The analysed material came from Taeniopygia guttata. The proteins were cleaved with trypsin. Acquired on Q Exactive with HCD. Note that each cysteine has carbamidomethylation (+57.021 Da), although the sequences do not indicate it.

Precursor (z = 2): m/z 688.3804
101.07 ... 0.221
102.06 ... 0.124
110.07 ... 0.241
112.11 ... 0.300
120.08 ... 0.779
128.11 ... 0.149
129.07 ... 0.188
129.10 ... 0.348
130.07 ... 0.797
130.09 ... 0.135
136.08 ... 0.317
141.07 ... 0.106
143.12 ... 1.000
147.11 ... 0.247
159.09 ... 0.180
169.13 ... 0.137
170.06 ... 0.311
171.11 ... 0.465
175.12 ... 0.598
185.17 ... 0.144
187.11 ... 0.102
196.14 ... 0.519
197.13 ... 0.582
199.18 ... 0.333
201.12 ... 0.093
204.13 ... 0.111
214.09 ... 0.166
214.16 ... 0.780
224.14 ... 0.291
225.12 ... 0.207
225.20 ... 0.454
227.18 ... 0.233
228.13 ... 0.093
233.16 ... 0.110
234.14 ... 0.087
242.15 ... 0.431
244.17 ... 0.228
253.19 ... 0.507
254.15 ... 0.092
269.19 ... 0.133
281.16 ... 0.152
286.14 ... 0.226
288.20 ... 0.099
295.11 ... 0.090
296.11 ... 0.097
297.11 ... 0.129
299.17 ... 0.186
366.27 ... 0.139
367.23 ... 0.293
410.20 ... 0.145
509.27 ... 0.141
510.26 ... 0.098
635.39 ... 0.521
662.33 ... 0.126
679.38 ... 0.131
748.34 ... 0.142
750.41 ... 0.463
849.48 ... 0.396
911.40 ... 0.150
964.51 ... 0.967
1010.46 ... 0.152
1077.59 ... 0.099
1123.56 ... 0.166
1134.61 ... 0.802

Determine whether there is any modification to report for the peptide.
The answer is no.

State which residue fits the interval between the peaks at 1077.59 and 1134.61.
For a gap of 57.02, the match is glycine (G), with residue mass 57.02.

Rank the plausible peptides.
{"QLGIDVDSFLLR": "almost certain, 99%"}

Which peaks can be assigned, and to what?
| m/z | ion |
|---|---|
| 101.07 | a1 |
| 120.08 | Imm-F |
| 143.12 | int LG-CO |
| 171.11 | int LG |
| 175.12 | y1 |
| 199.18 | int LL-CO |
| 214.16 | a2 |
| 224.14 | b2-H2O |
| 225.12 | b2-NH3 |
| 227.18 | int LL |
| 242.15 | b2 |
| 281.16 | b3-H2O |
| 286.14 | int GID |
| 288.20 | y2 |
| 299.17 | b3 |
| 509.27 | b5-H2O |
| 510.26 | b5-NH3 |
| 635.39 | y5 |
| 679.38 | prec-H2O 2+ |
| 750.41 | y6 |
| 849.48 | y7 |
| 964.51 | y8 |
| 1077.59 | y9 |
| 1134.61 | y10 |

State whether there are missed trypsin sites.
None.

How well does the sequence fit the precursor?
The error is -3.2 ppm, given a calculated m/z of 688.3826.

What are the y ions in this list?
y1, y2, y5, y6, y7, y8, y9 and y10.